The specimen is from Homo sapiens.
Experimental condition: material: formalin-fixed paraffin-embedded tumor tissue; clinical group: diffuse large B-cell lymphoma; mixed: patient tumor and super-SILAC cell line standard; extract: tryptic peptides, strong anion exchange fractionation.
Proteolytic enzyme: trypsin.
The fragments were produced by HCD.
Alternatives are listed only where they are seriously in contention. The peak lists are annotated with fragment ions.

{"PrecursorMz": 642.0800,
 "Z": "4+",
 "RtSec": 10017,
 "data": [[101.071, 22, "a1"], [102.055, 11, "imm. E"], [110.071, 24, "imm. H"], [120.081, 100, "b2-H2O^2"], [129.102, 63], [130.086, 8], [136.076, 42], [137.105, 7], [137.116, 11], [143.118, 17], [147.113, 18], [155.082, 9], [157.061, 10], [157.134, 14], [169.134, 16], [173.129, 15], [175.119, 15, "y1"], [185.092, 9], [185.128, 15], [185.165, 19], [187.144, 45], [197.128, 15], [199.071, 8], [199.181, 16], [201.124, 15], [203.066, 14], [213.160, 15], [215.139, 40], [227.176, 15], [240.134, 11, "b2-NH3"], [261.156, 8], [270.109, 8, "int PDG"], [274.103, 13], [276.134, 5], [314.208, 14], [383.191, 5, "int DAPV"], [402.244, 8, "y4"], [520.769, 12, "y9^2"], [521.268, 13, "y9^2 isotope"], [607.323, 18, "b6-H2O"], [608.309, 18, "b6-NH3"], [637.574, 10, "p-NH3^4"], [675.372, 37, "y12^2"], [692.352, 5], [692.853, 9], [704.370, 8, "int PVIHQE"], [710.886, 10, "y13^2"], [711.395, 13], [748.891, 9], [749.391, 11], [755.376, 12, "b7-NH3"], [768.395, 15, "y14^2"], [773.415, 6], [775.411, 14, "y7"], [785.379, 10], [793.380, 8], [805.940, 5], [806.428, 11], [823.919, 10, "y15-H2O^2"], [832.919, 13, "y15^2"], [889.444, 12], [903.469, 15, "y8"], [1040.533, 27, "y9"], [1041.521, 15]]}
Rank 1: QKPDGVFQEDAPVIHQEMIGGLR isolated at M+1 - probable
Modified residues: none
Molecular formula: C112H178N32O35S
Monoisotopic mass: 2563.2853 Da
Matched intensity: 42%
Cleavages seen: 9 of 22
Protein's organism: Homo sapiens
Observed mass: 2564.291 Da (M+1 peak)